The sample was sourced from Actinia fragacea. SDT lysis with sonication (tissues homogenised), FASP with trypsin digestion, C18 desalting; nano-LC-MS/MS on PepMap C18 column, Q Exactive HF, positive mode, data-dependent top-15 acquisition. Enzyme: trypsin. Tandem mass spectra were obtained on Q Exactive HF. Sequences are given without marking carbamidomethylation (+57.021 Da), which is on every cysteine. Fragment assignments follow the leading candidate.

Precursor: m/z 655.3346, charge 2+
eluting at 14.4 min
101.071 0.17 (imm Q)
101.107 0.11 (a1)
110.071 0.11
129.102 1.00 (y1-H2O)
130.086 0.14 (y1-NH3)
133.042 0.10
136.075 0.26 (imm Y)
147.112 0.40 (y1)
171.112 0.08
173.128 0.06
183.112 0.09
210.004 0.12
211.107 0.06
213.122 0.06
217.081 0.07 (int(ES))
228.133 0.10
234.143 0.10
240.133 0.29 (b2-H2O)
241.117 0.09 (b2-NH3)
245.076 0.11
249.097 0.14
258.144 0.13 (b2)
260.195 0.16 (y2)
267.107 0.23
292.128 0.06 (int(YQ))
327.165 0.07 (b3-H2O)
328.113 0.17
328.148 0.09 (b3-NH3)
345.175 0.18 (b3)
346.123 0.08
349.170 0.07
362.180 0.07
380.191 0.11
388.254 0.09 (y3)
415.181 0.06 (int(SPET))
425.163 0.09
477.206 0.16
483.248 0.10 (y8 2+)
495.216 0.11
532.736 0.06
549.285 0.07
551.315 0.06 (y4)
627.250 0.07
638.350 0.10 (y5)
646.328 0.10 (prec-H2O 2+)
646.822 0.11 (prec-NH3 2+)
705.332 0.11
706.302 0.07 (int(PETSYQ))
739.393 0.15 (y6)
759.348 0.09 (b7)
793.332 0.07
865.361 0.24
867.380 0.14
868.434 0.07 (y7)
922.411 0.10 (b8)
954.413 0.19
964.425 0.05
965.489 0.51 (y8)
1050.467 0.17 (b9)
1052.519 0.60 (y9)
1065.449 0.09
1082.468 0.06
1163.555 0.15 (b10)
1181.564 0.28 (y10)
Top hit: KESPETSYQIK - high
Modifications: none; Molecular formula: C57H92N14O21; Monoisotopic mass: 1308.6561 Da; Error: -1.1 ppm; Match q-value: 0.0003; From protein: Death-associated protein kinase 3-like (LOC116288077, A0A6P8H5A6); Position in protein: 18-28; Precursor neutral mass: 1308.655 Da; Order not fixed by the main ion series: none